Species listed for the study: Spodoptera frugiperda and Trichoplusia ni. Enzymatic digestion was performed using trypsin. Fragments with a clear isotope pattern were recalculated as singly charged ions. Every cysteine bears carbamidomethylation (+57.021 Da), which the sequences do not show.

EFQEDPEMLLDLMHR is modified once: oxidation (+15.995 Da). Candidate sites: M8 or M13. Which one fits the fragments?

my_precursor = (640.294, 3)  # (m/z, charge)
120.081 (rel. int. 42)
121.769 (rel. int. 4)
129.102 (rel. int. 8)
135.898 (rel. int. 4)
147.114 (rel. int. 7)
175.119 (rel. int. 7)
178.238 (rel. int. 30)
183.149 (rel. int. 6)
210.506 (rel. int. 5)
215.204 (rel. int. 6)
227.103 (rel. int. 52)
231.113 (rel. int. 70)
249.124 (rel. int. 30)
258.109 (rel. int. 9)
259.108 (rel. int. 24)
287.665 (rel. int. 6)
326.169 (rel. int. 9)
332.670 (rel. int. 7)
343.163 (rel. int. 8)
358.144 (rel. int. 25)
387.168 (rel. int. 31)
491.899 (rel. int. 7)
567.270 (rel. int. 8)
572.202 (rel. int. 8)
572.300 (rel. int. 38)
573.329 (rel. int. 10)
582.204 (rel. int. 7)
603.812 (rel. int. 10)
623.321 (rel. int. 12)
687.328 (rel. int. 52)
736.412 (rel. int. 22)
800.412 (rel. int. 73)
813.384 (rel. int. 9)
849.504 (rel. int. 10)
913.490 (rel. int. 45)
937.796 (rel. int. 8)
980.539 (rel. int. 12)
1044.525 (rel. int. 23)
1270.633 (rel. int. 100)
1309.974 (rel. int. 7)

Localization to M13 is in line with y5 at 687.328, y6 at 800.412 and y7 at 913.490; localization to M8 is not. With the modification at M13, the peptide reads EFQEDPEMLLDLM(+15.99)HR.

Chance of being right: 0.99
Ions assigned: {"120.081": "imm F", "175.119": "y1", "227.103": "int. PE", "249.124": "a2", "258.109": "int. QE", "259.108": "b2-H2O", "358.144": "int. PEM", "387.168": "b3-H2O", "572.300": "y4", "687.328": "y5", "736.412": "y6-CH4SO", "800.412": "y6", "913.490": "y7", "980.539": "y8-CH4SO", "1270.633": "y10"}